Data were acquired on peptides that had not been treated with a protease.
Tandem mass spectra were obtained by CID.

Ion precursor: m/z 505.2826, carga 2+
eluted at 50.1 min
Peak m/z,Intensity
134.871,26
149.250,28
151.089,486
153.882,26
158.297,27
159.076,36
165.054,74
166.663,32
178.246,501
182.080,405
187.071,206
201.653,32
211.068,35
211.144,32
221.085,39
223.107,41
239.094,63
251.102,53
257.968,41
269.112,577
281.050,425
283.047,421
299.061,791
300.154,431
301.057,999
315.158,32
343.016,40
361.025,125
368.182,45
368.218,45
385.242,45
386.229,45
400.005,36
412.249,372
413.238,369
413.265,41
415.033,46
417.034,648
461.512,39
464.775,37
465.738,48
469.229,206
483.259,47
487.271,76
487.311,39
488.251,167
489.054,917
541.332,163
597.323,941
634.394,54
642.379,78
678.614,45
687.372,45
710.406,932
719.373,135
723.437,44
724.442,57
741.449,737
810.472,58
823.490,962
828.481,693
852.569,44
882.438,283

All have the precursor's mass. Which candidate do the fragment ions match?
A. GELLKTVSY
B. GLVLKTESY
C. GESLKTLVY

GELLKTVSY, option A.

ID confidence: very high
What each peak is:
823.49: y7
597.32: y5
710.41: y6
741.45: b7
828.48: b8
269.11: y2
300.15: b3
182.08: y1
412.25: y7^2+
413.24: b4
187.07: b2
469.23: y4
541.33: b5
642.38: b6
810.47: b8-18
251.10: y2-18
385.24: a4
368.18: y3
723.44: b7-18
159.08: a2